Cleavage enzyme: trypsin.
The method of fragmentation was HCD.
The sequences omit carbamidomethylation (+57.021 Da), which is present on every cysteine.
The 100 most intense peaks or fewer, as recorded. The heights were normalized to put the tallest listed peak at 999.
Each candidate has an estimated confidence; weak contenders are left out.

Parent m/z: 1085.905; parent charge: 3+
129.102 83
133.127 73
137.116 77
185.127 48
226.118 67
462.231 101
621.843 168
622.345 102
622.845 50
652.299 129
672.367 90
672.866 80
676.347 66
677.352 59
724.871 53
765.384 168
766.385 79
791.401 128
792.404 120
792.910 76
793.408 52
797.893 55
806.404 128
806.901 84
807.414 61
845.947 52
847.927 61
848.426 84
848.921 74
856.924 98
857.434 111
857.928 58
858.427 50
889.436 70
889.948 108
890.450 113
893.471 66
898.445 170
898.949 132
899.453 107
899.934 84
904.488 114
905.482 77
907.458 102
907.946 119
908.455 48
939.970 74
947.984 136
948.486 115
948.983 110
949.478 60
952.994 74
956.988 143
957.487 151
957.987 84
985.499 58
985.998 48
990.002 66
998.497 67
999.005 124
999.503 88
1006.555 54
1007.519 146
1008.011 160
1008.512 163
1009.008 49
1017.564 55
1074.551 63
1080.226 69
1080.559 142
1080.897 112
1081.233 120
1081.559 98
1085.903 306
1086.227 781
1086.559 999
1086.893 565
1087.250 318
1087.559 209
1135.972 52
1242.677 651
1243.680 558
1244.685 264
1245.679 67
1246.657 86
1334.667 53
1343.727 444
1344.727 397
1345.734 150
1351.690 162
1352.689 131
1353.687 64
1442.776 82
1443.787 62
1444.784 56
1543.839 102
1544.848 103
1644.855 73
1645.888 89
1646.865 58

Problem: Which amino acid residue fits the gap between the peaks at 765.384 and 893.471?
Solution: For a gap of 128.087, the match is lysine (K), with residue mass 128.095.

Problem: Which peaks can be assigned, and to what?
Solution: 129.102 [y1-H2O] | 185.127 [b2] | 226.118 [int PQ] | 462.231 [y3] | 621.843 [y10++] | 622.345 [y10++ 13C] | 622.845 [y10++ 13C2] | 652.299 [b6] | 672.367 [y11++] | 672.866 [y11++ 13C] | 676.347 [b13++] | 724.871 [b14++] | 765.384 [b7] | 766.385 [b7 13C] | 791.401 [y6] | 792.404 [y6 13C] | 793.408 [y6 13C2] | 797.893 [b15-NH3++] | 806.404 [b15++] | 806.901 [b15++ 13C] | 847.927 [b16-H2O++] | 848.426 [b16-NH3++] | 848.921 [b16-NH3++ 13C] | 856.924 [b16++] | 893.471 [b8] | 898.445 [b17-H2O++] | 898.949 [b17-H2O++ 13C] | 899.453 [b17-H2O++ 13C2] | 904.488 [y7] | 907.458 [b17++] | 947.984 [b18-H2O++] | 948.486 [b18-H2O++ 13C] | 948.983 [b18-H2O++ 13C2] | 949.478 [b18-H2O++ 13C3] | 952.994 [y16++] | 956.988 [b18++] | 957.487 [b18++ 13C] | 957.987 [b18++ 13C2] | 998.497 [b19-H2O++] | 999.005 [b19-NH3++] | 999.503 [b19-NH3++ 13C] | 1006.555 [b9] | 1007.519 [b19++] | 1017.564 [y8] | 1080.226 [precursor-NH3+++] | 1080.559 [precursor-NH3+++ 13C] | 1080.897 [precursor-NH3+++ 13C2] | 1081.233 [precursor-NH3+++ 13C3] | 1085.903 [precursor+++] | 1242.677 [y10] | 1243.680 [y10 13C] | 1244.685 [y10 13C2] | 1245.679 [y10 13C3] | 1334.667 [b13-NH3] | 1343.727 [y11] | 1344.727 [y11 13C] | 1345.734 [y11 13C2] | 1351.690 [b13] | 1352.689 [b13 13C] | 1353.687 [b13 13C2] | 1442.776 [y12] | 1443.787 [y12 13C] | 1444.784 [y12 13C2] | 1543.839 [y13] | 1544.848 [y13 13C]

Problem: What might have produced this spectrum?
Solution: IAESNHIKLSGSNPYTTVTPQIINSKWEK
Reliability: 99%